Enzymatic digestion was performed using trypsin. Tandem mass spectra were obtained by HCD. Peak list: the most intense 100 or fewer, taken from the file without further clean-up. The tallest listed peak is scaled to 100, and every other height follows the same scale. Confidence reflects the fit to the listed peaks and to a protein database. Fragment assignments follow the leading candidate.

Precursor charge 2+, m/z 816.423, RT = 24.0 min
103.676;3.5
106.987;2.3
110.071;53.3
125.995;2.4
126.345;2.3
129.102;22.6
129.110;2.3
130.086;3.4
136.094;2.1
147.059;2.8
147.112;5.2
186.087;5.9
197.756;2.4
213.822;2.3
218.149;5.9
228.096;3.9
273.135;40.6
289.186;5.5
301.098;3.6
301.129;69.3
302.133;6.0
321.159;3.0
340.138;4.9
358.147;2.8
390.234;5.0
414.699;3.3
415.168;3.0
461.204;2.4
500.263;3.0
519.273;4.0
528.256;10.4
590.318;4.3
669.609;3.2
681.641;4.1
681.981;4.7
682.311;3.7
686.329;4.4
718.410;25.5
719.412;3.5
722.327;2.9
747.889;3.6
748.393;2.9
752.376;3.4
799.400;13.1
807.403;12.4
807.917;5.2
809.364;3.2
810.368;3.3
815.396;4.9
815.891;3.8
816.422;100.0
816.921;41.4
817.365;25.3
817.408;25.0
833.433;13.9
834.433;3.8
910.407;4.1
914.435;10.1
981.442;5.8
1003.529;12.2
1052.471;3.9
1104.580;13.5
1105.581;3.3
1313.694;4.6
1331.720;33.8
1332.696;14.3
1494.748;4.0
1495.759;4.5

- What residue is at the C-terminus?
  Lysine [K].

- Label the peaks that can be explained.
  immonium H: 110.071
y1-H2O+: 129.102
y1-NH3+: 130.086
y1+: 147.112
y2+: 218.149
a2+: 273.135
y3+: 289.186
b2+: 301.129
internal-AET: 302.133
b3-H2O+: 340.138
b3+: 358.147
y4+: 390.234
b4+: 415.168
a5+: 500.263
y5+: 519.273
b5+: 528.256
y6+: 590.318
b7+: 686.329
y7+: 718.410
y7+ 13C: 719.412
y15++: 747.889
y15++ 13C: 748.393
b8+: 799.400
precursor-H2O++: 807.403
precursor-NH3++: 807.917
precursor++: 816.422
precursor++ 13C: 816.921
y8+: 833.433
y8+ 13C: 834.433
b9+: 914.435
y10+: 1003.529
y11+: 1104.580
y11+ 13C: 1105.581
y14-H2O+: 1313.694
y14+: 1331.720
y15+: 1494.748
y15+ 13C: 1495.759

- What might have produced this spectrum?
  HYGGLTGLN[Deamidated]KAETAAK
Match confidence: secure